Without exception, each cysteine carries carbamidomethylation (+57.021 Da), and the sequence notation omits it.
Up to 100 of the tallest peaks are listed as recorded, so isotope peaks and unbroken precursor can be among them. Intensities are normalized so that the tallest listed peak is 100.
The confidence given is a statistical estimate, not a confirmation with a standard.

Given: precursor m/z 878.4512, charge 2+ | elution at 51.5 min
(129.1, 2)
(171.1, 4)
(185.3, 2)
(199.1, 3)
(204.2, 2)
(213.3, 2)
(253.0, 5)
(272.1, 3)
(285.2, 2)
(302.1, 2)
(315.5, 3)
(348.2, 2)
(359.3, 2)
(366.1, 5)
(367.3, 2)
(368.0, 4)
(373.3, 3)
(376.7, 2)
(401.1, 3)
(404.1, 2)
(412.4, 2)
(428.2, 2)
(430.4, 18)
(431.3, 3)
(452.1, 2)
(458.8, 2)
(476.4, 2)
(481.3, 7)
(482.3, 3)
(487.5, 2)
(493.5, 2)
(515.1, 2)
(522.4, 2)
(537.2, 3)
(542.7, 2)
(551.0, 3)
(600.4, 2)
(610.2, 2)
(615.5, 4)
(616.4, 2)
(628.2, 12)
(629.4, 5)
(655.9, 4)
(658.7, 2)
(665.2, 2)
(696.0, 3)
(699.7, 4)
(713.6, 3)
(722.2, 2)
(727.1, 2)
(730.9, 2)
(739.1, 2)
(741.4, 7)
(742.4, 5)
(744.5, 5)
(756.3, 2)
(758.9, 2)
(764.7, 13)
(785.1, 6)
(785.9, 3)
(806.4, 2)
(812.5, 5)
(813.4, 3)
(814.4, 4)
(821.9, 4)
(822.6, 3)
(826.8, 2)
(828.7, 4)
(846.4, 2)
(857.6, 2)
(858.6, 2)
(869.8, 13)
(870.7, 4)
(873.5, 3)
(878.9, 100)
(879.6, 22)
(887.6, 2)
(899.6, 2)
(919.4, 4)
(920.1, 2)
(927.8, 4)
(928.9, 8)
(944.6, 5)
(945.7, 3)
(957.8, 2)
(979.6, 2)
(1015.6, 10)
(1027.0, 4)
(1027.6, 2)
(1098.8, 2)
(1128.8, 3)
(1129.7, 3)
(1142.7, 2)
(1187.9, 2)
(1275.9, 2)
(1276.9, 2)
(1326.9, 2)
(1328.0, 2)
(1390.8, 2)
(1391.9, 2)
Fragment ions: 430.4 (y4); 764.7 (y14++); 869.8 (prec-H2O++); 628.2 (b5); 1015.6 (y10); 481.3 (b4); 741.4 (b6); 366.1 (b3); 629.4 (b5 isotope); 812.5 (b7); 744.5 (y7); 944.6 (y9); 615.5 (y6); 1128.8 (y11); 813.4 (b7 isotope); 696.0 (y13++); 945.7 (y9 isotope); 482.3 (b4 isotope); 431.3 (y4 isotope); 1275.9 (y12); 1326.9 (b12); 129.1 (y1-H2O); 348.2 (b3-H2O); 1328.0 (b12 isotope); 600.4 (a5); 857.6 (y8); 899.6 (b8); 610.2 (b5-H2O); 1276.9 (y12 isotope); 1390.8 (y13); 204.2 (y2)
First choice: IDHDFIASLEGKPEGK (almost certain)
Modifications: none | Intensity explained: 33% | Bonds covered: 11 of 15 | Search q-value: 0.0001 | Organism: Methylorubrum extorquens | Order not shown by the fragments: I1-D2, G11-K12, P13-E14, G15-K16

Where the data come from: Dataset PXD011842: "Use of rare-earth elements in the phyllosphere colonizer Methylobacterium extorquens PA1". Source organism: Methylorubrum extorquens PA1. Sample details: strain: PA1; material: bacterial cells. For digestion, trypsin was used. Instrument: Orbitrap Fusion (fragmentation by HCD). Fragments were measured at unit resolution, so match them within 0.5 m/z.